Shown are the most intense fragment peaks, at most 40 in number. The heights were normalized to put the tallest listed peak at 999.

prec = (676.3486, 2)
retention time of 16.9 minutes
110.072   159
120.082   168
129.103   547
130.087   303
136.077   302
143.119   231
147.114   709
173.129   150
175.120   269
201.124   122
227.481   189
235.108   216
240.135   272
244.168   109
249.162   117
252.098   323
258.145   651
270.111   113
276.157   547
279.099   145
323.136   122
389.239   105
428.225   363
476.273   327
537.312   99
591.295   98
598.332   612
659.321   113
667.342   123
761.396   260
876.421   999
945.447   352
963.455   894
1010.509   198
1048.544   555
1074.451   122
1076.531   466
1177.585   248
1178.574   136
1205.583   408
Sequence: RVD[+57.0215]GIYDSIEK (prob. 0.45) / [+57.0215]-RVDGIYDSIEK (prob. 0.25)
The fragments leave the site open.
Observed mass: 1350.683 Da
Fragment matches (top candidate): 147.114: y1, 276.157: y2, 389.239: y3, 476.273: y4, 591.295: y5, 428.225: b3, 598.332: b5, 761.396: b6, 876.421: b7, 963.455: b8, 1076.531: b9, 1205.583: b10, 129.103: y1-18, 130.087: y1-17, 258.145: y2-18, 1177.585: y10-18, 1178.574: y10-17, 945.447: b8-18, 1048.544: a9, 667.342: precursor-18^2, 173.129: int(SI-28), 201.124: int(SI), 279.099: int(YD), 136.077: imm(Y)

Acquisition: The digestion used trypsin. Measured on Q Exactive HF (HCD).